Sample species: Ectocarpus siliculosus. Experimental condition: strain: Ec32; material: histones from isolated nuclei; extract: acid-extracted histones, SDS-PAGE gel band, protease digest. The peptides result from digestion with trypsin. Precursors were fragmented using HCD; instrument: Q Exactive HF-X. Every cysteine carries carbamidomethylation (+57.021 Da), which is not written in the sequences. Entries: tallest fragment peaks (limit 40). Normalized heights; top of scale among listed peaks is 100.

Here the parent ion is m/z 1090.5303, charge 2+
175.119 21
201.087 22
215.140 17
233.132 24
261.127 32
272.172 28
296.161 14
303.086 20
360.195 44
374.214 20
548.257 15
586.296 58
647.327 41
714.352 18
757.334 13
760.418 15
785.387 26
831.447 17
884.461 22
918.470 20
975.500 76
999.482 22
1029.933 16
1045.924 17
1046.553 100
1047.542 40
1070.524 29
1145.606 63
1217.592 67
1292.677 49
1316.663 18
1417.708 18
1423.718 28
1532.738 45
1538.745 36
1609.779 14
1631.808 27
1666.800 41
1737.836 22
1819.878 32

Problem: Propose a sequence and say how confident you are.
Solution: EIAEAGADMFVAGSAIFNNPR
Assignment confidence: 0.99

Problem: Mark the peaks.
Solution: 175.119 y1, 272.172 y2, 647.327 y5, 831.447 y7, 975.500 y9, 1145.606 y11, 1292.677 y12, 1423.718 y13, 1538.745 y14, 1609.779 y15, 1666.800 y16, 1737.836 y17, 757.334 b8, 296.161 b3-H2O, 215.140 a2, 201.087 int(AE)
Probable co-eluting peptide: M(+15.99)LVGMVDTVFADVAQPDQAR (2+), giving 261.127 b2, 360.195 b3, 374.214 y3, 548.257 b5, 586.296 y5, 714.352 y6, 785.387 y7, 884.461 y8, 999.482 y9, 1070.524 y10, 1217.592 y11, 1316.663 y12, 1417.708 y13, 1532.738 y14, 1631.808 y15